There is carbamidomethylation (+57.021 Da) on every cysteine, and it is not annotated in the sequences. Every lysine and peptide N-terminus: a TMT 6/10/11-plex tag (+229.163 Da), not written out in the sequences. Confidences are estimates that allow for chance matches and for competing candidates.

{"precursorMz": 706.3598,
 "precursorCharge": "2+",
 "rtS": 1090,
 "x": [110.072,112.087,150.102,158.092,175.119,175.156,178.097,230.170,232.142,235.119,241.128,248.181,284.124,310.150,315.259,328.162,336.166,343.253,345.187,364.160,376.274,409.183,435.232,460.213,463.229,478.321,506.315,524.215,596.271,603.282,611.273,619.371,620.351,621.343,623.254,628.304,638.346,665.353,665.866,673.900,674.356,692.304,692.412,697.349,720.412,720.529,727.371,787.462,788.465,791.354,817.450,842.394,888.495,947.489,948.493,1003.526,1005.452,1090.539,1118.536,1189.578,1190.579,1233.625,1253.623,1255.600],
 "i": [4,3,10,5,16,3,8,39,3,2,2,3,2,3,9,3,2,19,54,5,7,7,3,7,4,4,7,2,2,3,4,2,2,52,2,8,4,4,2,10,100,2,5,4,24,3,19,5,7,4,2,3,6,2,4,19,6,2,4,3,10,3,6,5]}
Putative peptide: LYDVPAN[Deamidated]SM[Oxidation]R [almost certain]
Molecular formula: C58[13C]4H99N14[15N]O20S
Monoisotopic mass: 1410.7016 Da
Precursor mass error: +2.4 ppm
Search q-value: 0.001
Peak assignments: 674.356 precursor-CH4SO++, 345.187 y3-CH4SO, 621.343 b3, 230.170 whole tag, 720.412 b4, 727.371 y7-CH4SO, 1003.526 b7, 343.253 b1, 175.119 y1, 315.259 a1, 628.304 y6-CH4SO, 409.183 y3, 460.213 y4-CH4SO, 506.315 b2, 888.495 b6, 692.412 a4, 158.092 y1-NH3, 478.321 a2, 697.349 precursor-H2O++, 112.087 imm R-NH3, 842.394 y8-CH4SO, 524.215 y4, 692.304 y6, 817.450 b5, 284.124 internal-PAN[Deamidated]

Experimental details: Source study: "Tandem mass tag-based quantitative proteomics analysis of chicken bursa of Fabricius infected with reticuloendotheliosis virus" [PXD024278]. Taxonomy: Gallus gallus. Sample details: strain: specific-pathogen-free chicken; material: bursa of Fabricius; fraction: 8. Protein cleavage by trypsin. MS2 spectra: HCD, acquired on Q Exactive Plus.